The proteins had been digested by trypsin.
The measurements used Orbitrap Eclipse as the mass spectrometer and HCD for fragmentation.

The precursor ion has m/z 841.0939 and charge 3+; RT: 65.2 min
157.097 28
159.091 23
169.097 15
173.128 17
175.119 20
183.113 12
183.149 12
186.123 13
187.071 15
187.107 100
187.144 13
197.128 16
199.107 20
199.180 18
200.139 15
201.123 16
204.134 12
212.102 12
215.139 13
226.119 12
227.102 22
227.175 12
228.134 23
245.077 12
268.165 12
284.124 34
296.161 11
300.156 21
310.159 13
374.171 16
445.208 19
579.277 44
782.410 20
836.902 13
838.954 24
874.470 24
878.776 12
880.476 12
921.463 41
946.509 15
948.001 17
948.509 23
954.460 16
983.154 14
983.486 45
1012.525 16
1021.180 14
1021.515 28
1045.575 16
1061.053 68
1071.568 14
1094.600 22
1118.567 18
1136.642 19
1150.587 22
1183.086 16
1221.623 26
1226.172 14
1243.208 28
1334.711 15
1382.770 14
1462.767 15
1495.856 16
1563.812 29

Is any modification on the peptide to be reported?
Nope.

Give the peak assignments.
157.097,b2
186.123,y2-H2O
187.107,y2-NH3
204.134,y2
300.156,int(ELG)
374.171,int(PEF)
445.208,int(PEFA)
782.410,y14²⁺
838.954,y15²⁺
874.470,y16²⁺
948.001,y17²⁺
948.509,y17²⁺ 13C
1012.525,y18²⁺
1061.053,y19²⁺
1118.567,y20²⁺
1150.587,y10
1183.086,y21²⁺
1221.623,y11
1334.711,y12
1462.767,y13
1563.812,y14

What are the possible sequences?
GVEDPEFAITQLAQTTMRSELGK
Reliability: 99%

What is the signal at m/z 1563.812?
The peak at m/z 1563.812 is the ion y14, which here means the last 14 residues (TQLAQTTMRSELGK), charge 1+.

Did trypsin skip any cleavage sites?
Cleavage was missed after R18, for a total of 1.

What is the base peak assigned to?
The annotation at m/z 187.107 is y2-NH3, which stands for the last 2 residues (GK), charge 1+ after loss of ammonia.

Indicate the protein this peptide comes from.
SD03319p (Stoml2, Q8T3K9), residues 126 to 148.